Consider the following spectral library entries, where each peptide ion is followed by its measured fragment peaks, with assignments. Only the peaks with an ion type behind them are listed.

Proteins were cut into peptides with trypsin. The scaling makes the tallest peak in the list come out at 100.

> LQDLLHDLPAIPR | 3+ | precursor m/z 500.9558
553.345 : 100 y5
666.429 : 57 y6
781.455 : 47 y7
459.761 : 42 y8²⁺
272.172 : 35 y2
918.514 : 32 y8
253.092 : 31 internal HD
255.144 : 27 y2-NH3
201.123 : 21 internal DL-CO
225.123 : 19 b2-NH3
357.176 : 19 b3
366.177 : 18 internal LHD
175.119 : 17 y1
244.092 : 17 internal QD
456.290 : 15 y4
242.149 : 15 b2
229.117 : 14 internal DL
169.097 : 12 internal PA
277.176 : 10 y5²⁺
685.875 : 10 y12-NH3²⁺
479.260 : 10 internal DLLH
818.408 : 9 b7-NH3
630.359 : 8 y11²⁺
282.181 : 8 internal LPA
385.255 : 7 y3
1031.602 : 6 y9
516.306 : 5 y9²⁺
141.102 : 5 internal PA-CO
340.150 : 5 b3-NH3
339.167 : 5 b3-H2O
342.203 : 4 internal DLL
409.708 : 4 b7-NH3²⁺
450.755 : 4 y8-H2O²⁺
Confidence: high